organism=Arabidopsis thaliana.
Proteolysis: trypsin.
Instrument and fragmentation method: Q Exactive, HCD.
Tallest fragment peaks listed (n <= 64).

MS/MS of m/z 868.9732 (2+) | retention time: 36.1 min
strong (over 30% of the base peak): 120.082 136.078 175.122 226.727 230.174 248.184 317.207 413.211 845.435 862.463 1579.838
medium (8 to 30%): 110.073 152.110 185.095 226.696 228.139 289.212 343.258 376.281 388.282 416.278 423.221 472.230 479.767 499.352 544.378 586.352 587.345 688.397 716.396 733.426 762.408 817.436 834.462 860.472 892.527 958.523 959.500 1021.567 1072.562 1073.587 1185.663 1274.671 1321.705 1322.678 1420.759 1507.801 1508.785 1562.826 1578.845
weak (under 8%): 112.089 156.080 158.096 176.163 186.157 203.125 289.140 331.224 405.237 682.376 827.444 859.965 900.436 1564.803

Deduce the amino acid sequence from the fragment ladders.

Precursor neutral mass is 1735.932 Da (m/z 868.9732, charge state 2+).

y fragments, read from the C-terminus, starting with one water and one proton (19.018):
y1 175.122: +156.104 = R
y3 405.237: +230.115 = tentatively M + V, order unknown
y? 892.527: +487.290 = a gap, left open
y? 1021.567: +129.040 = E
y? 1420.759: +399.192 = a gap, left open
Subtracting the last y ion from MH+: 316.18 = S with the terminal +229.16

Here is the b series, read from the N-terminus and starting from a proton (1.007):
b1 317.207: +316.200 = S with the terminal +229.16
b2 416.278: +99.071 = V
b4 587.345: +171.067 = tentatively G + N, order unknown
b5 716.396: +129.051 = E
b6 845.435: +129.039 = E
b7 958.523: +113.088 = L/I
b8 1072.562: +114.039 = N
b9 1185.663: +113.101 = L/I
b? 1562.826: +377.163 = a gap, left open
Gap between the last b ion and the whole peptide (MH+, less water): 156.10 = R

Across the two ladders, b 1185.663 to the complement of y 405.237: 147.05 = F

Result: (+229.16)-SV<171.067>EELNLF<230.115>R, incomplete where a mass is shown. Each L may be isoleucine.

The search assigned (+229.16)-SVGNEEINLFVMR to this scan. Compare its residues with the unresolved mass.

The gap of 171.067 is GN, calculated 171.064.
The gap of 230.115 is VM, calculated 230.109.
Whole peptide: calculated 1735.913 Da, measured 1735.932.

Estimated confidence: 0.99
Fragment matches:
Imm-R-NH3 112.089
Imm-F 120.082
y1-NH3 158.096
y1 175.122
intact tag 230.174
y2-NH3 289.140
a1 289.212
b1 317.207
a2 388.282
y3 405.237
b2 416.278
b4 587.345
a5 688.397
b5 716.396
y6-NH3 762.408
a6 817.436
b6-H2O 827.444
b6 845.435
precursor-H2O++ 859.965
precursor-NH3++ 860.472
y7 892.527
b7 958.523
y8 1021.567
b8 1072.562
b9 1185.663
y11 1321.705
y12 1420.759
b12 1562.826